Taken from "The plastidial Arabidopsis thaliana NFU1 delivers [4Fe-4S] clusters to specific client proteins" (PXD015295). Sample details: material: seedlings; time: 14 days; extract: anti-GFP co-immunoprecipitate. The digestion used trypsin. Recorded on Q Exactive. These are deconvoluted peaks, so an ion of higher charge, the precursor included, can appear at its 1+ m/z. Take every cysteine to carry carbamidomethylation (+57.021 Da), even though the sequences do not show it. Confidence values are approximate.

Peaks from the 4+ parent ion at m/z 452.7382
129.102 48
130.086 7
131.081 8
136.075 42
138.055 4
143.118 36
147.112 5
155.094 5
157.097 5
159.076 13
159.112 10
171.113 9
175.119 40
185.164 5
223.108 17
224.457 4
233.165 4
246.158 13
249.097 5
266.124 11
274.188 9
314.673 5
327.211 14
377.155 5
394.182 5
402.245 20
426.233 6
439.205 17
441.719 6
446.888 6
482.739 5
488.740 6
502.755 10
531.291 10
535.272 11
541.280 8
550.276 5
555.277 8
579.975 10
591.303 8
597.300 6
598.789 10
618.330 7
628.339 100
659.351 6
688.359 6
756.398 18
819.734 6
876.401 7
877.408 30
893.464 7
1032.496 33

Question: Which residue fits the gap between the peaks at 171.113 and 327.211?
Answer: The gap is 156.098, which matches arginine (R), residue mass 156.101.

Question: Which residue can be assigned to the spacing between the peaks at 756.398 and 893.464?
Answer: A gap of 137.066 fits histidine (H), residue mass 137.059.

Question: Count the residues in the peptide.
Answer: Residues: 15.

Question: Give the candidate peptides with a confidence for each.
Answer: AVRFQGQQHQPEQVR
Confidence: 99%
Close rivals: none

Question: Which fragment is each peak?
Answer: a2 at 143.118, b2 at 171.113, y1 at 175.119, int. QH at 266.124, y2 at 274.188, y5(2+) at 314.673, b3 at 327.211, int. QQH at 394.182, y3 at 402.245, y8-NH3(2+) at 502.755, y4 at 531.291, y5 at 628.339, b6 at 659.351, y6 at 756.398, y7 at 893.464

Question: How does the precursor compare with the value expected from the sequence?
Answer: Calculated m/z 452.7382 implies an error of 0.0 ppm.

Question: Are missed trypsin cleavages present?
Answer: The peptide has 1, after R3.